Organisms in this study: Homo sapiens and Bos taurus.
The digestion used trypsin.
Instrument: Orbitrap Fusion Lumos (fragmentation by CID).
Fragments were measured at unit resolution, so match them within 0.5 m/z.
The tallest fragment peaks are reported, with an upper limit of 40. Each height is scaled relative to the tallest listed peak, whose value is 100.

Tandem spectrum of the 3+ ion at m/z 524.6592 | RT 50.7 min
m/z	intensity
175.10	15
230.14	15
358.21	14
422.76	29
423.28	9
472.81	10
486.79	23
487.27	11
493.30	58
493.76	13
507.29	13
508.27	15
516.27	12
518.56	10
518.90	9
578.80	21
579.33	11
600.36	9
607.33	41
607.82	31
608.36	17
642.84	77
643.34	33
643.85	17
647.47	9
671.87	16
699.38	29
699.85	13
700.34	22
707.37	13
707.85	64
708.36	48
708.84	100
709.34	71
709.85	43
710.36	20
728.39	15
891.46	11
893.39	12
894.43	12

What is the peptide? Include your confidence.
* [TMT6plex]-QK[TMT6plex]EQAIGAIR 0.95

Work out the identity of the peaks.
  175.10 y1
  358.21 b1
  422.76 b3^2
  486.79 b4^2
  518.90 parent-H2O^3
  578.80 b6^2
  600.36 y6
  607.33 b7^2
  642.84 b8^2
  699.38 b9^2
  728.39 y7

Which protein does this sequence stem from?
UPF0488 protein C8orf33 (C8orf33, Q9H7E9, Homo sapiens), residues 134 to 143; the same sequence is also encoded elsewhere (other genes: 2).